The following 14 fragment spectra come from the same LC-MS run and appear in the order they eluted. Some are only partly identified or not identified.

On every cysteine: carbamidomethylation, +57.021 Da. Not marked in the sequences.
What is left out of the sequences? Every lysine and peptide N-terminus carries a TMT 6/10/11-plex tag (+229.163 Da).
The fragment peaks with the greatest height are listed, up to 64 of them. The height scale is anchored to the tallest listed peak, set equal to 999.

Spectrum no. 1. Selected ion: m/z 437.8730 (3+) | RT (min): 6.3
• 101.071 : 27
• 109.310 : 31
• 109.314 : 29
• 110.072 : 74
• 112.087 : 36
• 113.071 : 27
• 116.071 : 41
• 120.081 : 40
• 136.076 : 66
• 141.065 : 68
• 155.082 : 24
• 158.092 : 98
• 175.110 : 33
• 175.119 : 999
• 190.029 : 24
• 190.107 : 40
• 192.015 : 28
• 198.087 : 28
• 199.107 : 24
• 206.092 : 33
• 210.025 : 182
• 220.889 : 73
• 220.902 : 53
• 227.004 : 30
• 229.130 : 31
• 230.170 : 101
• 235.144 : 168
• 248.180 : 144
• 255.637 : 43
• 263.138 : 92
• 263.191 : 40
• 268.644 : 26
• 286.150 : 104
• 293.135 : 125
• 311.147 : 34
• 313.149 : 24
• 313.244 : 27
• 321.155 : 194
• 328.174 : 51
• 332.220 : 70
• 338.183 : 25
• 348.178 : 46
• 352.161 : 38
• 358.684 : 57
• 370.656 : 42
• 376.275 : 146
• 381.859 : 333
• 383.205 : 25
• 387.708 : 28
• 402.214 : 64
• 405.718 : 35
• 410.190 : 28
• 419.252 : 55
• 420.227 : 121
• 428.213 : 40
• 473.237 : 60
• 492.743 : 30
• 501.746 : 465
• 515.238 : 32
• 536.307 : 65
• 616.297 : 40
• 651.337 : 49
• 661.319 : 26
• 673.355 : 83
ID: unknown

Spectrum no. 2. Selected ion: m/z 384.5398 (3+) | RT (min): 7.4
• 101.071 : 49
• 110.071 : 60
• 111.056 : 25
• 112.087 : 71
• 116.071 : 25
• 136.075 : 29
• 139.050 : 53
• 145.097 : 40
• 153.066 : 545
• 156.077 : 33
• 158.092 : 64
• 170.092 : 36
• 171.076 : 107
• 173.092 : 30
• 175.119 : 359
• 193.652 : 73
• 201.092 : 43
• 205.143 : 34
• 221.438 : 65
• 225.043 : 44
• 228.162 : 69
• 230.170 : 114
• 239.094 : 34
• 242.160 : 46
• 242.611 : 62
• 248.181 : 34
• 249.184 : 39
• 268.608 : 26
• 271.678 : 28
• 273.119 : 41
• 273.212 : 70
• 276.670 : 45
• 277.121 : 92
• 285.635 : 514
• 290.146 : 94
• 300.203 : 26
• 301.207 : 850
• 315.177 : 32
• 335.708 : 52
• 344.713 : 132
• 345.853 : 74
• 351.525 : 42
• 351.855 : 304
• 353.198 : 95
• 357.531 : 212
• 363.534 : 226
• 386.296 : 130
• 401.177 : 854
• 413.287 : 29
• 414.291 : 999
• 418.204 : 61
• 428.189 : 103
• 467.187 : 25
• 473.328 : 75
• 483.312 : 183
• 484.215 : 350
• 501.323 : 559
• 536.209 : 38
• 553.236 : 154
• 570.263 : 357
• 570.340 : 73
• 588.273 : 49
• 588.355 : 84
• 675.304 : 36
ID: none found

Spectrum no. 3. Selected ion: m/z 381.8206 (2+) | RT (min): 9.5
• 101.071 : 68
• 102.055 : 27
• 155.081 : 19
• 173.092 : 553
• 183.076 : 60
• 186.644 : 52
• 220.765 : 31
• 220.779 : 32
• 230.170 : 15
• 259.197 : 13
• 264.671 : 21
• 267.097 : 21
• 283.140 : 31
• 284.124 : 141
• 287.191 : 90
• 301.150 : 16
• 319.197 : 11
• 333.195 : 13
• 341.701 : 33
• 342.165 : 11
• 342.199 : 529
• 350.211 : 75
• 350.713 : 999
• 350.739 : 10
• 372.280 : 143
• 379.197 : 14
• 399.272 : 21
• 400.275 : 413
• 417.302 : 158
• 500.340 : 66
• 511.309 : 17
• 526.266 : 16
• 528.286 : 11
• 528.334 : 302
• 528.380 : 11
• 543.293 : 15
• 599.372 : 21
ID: unassigned

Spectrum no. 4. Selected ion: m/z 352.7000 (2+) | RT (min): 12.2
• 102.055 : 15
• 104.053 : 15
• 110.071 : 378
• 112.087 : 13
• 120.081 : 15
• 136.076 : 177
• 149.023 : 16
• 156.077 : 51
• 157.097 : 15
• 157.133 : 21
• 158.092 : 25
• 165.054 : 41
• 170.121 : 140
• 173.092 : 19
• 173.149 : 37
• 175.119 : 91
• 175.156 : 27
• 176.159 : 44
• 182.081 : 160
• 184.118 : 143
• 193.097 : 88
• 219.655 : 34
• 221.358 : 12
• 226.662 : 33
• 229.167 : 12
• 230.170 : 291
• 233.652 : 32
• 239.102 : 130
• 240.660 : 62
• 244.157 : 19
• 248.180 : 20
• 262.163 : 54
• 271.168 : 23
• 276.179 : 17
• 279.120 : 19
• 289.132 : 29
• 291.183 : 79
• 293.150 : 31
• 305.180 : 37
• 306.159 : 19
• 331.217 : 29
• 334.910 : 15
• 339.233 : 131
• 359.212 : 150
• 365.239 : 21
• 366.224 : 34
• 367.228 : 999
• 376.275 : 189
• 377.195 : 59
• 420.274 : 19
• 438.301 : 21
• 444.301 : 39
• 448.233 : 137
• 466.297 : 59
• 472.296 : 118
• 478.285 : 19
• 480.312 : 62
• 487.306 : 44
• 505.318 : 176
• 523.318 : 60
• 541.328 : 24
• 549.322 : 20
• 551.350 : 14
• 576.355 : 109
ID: no peptide assigned

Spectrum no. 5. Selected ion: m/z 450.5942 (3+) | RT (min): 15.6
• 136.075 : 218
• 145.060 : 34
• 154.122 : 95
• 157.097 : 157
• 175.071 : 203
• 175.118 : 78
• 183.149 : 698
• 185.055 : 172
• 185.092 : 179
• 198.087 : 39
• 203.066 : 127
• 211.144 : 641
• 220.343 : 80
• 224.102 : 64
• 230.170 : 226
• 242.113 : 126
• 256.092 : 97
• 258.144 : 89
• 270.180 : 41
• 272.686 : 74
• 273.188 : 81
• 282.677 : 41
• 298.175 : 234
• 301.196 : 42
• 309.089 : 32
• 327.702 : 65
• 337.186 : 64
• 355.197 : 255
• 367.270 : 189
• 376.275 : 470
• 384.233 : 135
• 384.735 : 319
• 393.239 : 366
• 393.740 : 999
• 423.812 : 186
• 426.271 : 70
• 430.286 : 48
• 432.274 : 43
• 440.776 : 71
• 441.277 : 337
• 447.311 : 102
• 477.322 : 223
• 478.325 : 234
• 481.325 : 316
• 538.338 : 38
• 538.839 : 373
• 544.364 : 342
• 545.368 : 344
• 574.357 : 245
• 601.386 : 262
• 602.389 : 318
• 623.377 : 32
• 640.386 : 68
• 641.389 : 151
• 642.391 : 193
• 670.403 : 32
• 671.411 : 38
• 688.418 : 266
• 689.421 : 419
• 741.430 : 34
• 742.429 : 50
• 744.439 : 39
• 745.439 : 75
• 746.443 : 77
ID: unassigned

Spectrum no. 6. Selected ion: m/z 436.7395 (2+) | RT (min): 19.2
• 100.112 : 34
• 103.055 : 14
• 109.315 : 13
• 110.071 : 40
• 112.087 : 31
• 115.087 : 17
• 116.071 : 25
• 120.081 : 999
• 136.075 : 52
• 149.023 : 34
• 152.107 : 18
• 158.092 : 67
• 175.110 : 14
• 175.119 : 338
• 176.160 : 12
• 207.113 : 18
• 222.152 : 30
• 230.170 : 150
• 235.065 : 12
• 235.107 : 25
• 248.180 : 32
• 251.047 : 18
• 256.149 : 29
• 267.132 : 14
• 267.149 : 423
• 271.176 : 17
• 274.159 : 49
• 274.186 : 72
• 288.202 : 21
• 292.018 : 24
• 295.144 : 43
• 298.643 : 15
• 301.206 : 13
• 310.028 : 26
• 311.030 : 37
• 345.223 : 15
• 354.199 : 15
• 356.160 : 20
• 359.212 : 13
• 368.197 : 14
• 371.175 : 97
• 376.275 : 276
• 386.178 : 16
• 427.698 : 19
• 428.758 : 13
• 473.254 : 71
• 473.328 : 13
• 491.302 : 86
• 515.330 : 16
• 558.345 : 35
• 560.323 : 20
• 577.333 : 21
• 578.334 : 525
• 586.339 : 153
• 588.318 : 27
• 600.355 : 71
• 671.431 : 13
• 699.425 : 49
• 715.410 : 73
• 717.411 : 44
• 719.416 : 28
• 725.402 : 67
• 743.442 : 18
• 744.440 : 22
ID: no peptide assigned

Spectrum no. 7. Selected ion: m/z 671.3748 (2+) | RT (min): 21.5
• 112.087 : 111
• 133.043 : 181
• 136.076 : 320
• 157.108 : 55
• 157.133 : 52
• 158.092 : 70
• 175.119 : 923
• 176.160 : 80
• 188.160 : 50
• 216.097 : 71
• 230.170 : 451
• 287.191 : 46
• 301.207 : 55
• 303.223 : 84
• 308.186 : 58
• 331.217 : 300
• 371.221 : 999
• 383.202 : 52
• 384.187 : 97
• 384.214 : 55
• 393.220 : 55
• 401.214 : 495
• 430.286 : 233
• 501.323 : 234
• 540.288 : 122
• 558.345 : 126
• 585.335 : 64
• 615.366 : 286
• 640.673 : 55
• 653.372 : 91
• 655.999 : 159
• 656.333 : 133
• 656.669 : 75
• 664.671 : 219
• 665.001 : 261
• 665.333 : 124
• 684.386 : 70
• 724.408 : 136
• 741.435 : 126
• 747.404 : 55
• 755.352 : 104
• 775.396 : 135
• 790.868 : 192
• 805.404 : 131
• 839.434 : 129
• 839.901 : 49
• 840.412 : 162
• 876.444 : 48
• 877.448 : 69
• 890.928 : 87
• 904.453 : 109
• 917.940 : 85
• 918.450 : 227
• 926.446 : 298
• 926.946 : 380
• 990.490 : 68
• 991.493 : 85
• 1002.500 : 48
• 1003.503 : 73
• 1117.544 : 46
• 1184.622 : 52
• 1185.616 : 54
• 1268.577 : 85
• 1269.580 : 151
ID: no confident match

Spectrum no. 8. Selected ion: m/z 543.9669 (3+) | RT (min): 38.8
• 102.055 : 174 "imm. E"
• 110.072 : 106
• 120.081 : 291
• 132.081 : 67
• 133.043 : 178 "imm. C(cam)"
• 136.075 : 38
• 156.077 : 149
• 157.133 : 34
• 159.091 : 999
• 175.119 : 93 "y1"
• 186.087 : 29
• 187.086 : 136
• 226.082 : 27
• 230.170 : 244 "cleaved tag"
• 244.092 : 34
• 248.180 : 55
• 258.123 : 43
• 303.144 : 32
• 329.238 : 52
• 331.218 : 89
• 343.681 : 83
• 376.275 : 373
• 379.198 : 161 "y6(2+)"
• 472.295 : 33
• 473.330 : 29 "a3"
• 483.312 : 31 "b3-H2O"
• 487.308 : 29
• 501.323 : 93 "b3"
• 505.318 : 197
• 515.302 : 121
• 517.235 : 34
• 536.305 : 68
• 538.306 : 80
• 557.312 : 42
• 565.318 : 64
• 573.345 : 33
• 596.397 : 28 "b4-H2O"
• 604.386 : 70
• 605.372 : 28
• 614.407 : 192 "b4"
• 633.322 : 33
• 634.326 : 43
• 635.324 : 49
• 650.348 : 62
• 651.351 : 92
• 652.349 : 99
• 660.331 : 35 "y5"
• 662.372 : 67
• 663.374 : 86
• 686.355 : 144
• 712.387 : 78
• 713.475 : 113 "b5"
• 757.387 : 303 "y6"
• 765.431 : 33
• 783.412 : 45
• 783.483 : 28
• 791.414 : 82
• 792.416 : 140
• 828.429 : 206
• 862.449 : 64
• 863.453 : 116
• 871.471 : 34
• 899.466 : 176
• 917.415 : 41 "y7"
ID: ALSLVCPDEQIR
Probability correct: 85%
Not ruled out: something else, 15%
Error: +1.8 ppm | Cleavages seen: 6 of 11

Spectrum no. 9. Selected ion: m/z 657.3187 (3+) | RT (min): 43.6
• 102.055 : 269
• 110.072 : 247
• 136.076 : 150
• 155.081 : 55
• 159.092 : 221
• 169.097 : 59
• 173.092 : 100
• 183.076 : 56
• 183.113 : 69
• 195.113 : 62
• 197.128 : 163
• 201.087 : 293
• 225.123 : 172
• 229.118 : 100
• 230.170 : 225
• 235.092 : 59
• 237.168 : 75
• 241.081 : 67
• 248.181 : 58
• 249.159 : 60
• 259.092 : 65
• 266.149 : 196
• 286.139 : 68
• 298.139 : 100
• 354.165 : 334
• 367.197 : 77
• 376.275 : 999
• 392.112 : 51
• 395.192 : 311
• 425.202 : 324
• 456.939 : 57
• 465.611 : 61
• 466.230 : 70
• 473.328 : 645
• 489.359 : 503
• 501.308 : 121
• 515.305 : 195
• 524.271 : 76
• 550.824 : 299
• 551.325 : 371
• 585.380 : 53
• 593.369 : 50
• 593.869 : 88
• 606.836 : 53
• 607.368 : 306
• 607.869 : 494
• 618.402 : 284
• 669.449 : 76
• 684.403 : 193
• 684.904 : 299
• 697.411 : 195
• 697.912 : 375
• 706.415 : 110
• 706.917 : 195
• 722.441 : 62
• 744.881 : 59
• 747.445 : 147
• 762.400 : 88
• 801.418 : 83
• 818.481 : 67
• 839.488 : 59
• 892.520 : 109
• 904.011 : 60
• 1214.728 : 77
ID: no reliable match
Some peaks fit a peptide that may have been co-isolated: LLEHLGHALPTPPAEAEELK (4+, m/z 656.63): 376.275 = y1 | 489.359 = y2 | 585.380 = b3 | 618.402 = y3 | 722.441 = b4 | 747.445 = y4 | 818.481 = y5

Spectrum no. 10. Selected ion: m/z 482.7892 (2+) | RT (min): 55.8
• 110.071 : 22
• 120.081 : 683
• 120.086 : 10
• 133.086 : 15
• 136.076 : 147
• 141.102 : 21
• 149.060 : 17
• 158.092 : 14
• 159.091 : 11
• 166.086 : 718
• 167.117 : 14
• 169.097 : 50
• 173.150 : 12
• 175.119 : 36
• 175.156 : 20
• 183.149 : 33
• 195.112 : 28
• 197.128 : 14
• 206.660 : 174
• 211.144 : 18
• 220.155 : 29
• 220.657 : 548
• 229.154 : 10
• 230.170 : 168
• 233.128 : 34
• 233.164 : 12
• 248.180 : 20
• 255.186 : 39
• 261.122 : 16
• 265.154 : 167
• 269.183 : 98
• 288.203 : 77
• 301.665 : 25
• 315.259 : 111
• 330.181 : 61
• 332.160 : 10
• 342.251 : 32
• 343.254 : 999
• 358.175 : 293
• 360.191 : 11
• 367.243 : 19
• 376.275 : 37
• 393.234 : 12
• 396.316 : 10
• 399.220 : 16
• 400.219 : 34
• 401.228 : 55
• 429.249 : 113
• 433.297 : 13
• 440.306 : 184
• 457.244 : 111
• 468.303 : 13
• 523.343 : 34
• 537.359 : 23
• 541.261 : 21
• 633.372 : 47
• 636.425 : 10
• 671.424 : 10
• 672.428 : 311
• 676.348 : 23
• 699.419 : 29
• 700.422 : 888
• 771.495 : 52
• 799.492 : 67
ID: unknown

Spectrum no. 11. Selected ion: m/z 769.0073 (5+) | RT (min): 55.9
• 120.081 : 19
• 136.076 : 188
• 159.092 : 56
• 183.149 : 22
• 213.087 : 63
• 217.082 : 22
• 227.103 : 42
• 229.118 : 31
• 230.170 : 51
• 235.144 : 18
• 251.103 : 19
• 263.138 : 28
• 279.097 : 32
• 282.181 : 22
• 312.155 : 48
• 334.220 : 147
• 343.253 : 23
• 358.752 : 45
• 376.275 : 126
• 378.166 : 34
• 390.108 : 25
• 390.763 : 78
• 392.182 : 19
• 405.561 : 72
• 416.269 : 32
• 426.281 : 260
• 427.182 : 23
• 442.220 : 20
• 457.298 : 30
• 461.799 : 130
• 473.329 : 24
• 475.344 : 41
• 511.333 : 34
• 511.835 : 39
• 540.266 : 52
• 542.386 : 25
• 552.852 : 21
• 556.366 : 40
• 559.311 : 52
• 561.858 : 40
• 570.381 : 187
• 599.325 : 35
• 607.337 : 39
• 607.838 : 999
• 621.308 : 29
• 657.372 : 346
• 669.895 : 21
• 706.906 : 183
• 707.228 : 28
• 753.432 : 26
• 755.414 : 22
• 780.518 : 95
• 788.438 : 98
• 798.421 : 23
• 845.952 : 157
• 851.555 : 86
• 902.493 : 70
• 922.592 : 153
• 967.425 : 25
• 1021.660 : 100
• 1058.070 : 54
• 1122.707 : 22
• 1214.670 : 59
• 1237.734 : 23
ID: no confident match

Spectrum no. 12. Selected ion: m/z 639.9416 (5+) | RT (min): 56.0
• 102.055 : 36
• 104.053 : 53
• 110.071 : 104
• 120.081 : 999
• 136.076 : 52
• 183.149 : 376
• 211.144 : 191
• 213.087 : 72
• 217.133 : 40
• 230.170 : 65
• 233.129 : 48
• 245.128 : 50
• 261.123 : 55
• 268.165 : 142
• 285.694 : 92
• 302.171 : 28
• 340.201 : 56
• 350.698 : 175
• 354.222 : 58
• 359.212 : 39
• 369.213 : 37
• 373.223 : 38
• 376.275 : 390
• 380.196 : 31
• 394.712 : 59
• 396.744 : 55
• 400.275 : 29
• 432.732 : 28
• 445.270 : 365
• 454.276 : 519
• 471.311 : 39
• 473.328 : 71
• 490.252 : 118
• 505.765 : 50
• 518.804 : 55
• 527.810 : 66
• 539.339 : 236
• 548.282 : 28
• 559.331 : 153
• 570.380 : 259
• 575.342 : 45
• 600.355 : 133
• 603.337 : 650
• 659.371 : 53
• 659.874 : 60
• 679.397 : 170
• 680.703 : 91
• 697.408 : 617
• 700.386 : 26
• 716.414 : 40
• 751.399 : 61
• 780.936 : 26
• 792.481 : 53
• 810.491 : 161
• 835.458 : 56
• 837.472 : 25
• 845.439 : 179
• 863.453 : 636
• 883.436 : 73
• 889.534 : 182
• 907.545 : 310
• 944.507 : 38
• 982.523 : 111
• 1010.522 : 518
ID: unassigned
Some peaks fit a peptide that may have been co-isolated: EMIPYFPLGTYK (3+, m/z 639.69): 376.275 = y1 | 490.252 = b2 | 539.339 = y2 | 603.337 = b3 | 697.408 = y4 | 700.386 = b4 | 810.491 = y5 | 863.453 = b5 | 907.545 = y6 | 1010.522 = b6

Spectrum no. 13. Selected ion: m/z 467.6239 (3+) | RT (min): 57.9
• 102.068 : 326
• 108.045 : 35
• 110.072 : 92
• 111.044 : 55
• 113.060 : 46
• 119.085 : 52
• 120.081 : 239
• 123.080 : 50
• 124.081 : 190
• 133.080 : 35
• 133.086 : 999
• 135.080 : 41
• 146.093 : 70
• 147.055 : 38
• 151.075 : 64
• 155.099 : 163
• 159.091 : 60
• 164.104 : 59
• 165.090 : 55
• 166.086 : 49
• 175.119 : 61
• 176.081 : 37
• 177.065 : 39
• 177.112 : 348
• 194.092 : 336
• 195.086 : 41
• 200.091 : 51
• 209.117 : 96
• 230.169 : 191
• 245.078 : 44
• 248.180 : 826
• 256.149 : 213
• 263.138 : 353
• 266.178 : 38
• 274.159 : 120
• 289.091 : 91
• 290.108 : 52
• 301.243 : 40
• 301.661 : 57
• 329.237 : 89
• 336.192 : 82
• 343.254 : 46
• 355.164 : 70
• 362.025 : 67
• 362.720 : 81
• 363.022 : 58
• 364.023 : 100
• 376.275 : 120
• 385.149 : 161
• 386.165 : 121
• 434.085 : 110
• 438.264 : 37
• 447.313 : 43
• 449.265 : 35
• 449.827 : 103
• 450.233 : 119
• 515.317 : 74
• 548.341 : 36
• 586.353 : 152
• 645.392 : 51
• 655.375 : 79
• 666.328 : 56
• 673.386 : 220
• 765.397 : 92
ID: unknown

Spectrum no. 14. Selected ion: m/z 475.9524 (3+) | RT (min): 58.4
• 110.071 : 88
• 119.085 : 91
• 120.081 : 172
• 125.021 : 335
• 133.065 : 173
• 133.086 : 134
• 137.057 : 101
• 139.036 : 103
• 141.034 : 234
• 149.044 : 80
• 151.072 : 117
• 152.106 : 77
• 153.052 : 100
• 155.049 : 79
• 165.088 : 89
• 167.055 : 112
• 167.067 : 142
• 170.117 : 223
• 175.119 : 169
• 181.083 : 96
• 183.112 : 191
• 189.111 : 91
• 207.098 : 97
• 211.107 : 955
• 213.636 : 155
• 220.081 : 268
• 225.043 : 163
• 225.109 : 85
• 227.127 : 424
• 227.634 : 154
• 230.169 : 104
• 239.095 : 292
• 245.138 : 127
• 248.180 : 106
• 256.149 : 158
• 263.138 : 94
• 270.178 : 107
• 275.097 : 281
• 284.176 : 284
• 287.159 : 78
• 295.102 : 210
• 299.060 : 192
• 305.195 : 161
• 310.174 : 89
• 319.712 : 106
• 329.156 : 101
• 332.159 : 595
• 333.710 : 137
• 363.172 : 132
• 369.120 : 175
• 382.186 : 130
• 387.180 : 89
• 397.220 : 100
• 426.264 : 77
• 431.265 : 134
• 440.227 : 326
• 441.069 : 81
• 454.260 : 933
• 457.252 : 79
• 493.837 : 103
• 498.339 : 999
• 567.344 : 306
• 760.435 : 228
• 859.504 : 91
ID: none found

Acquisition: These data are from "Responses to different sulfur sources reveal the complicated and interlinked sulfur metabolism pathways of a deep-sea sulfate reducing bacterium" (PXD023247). The sample material stems from Oceanidesulfovibrio marinus. Sample details: run type: fraction series; strain: CS1; material: cells. Proteolysis: trypsin. MS instrument: Q Exactive Plus | fragmentation: HCD.